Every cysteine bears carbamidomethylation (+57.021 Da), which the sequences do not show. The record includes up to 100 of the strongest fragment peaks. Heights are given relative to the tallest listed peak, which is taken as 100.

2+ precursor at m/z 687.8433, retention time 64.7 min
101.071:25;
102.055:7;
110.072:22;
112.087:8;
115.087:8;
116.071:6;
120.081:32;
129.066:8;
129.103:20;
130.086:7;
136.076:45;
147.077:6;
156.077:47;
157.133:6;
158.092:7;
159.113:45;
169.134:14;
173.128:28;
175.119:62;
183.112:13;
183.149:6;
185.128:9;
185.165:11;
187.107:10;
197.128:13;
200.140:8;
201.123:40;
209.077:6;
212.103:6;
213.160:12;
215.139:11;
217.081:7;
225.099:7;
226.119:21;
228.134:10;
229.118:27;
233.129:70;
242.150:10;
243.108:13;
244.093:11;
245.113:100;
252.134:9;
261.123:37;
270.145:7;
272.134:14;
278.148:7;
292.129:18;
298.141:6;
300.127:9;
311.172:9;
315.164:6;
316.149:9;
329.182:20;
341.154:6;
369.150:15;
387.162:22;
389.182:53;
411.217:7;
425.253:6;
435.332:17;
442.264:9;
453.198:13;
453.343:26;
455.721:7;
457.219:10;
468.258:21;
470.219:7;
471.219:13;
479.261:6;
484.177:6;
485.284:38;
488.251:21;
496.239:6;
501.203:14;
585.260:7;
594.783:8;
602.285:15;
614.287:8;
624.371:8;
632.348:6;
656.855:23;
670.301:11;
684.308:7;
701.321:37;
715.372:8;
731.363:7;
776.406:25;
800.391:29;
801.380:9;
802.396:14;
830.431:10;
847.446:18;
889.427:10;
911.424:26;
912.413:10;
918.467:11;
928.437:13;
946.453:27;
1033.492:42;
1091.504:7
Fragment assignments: 175.119 y1 | 488.251 y4 | 602.285 y5 | 715.372 y6 | 802.396 y7 | 889.427 y8 | 946.453 y9 | 1033.492 y10 | 229.118 b2 | 158.092 y1-NH3 | 471.219 y4-NH3 | 585.260 y5-NH3 | 928.437 y9-H2O | 411.217 b4-H2O | 201.123 a2 | 102.055 imm(E) | 112.087 imm(R-NH3)
Likeliest peptide: LDISGSSINPSER, near certain, 99%
Modifications: none; Elemental formula: C56H95N17O23; Error: -4.8 ppm; Intensity explained: 19%; Bond coverage: 9 of 12; Precursor neutral mass: 1373.672 Da; Cleavage: one end was not made by the enzyme; Residues whose order the peaks leave open: L1-D2, P10-E12

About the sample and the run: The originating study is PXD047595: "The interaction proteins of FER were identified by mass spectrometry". Taxon: Arabidopsis thaliana. Protease for the digest: trypsin. Instrument: Q Exactive Plus; fragmentation: HCD.